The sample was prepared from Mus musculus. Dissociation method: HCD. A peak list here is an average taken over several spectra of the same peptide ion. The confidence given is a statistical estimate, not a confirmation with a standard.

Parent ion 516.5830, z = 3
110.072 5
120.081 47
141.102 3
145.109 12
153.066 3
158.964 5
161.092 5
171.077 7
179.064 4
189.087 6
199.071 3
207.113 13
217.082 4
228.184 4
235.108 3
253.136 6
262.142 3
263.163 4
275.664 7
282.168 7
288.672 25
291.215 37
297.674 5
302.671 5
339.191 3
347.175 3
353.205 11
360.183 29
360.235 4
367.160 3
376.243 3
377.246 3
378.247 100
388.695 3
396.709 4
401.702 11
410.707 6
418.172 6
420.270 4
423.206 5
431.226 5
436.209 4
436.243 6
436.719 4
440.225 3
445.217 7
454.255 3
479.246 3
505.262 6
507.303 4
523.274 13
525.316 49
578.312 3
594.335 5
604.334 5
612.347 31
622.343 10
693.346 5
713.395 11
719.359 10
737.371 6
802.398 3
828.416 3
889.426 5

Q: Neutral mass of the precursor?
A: The calculation (m/z − 1.00728) × 3 returns 1546.727 Da.

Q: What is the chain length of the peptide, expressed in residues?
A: The peptide has 11 residues.

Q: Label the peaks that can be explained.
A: 110.072: imm(H); 120.081: imm(F); 145.109: intact tag; 161.092: internal TS-CO; 171.077: internal TS-H2O; 189.087: internal TS; 199.071: internal DT-H2O; 207.113: internal SF-CO; 217.082: internal DT; 235.108: internal SF; 262.142: b4-H3PO4 2+; 263.163: y3 2+; 282.168: b1; 291.215: y1; 297.674: y4-H2O 2+; 353.205: b2; 360.235: y2-H2O; 378.247: y2; 418.172: b6 2+; 436.243: b3-H2O; 454.255: b3; 507.303: y3-H2O; 523.274: b4-H3PO4; 525.316: y3; 594.335: y4-H2O; 612.347: y4; 622.343: b5-H3PO4; 713.395: y5; 737.371: b6-H3PO4; 828.416: y6

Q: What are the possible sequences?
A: (itraq4)-HATS(ph)VDTSFSK(itraq4)
ID confidence: fairly high
Alternative assignments: (itraq4)-HAT(ph)SVDTSFSK(itraq4), very low

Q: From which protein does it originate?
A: Dedicator of cytokinesis protein 10 (Dock10, Q8BZN6), residues 1254 to 1264.

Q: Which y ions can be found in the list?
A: y1, y2, y3, y4, y5 and y6.

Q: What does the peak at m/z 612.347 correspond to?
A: The peak at m/z 612.347 is the ion y4, which here means the last 4 residues (SFSK), charge 1+.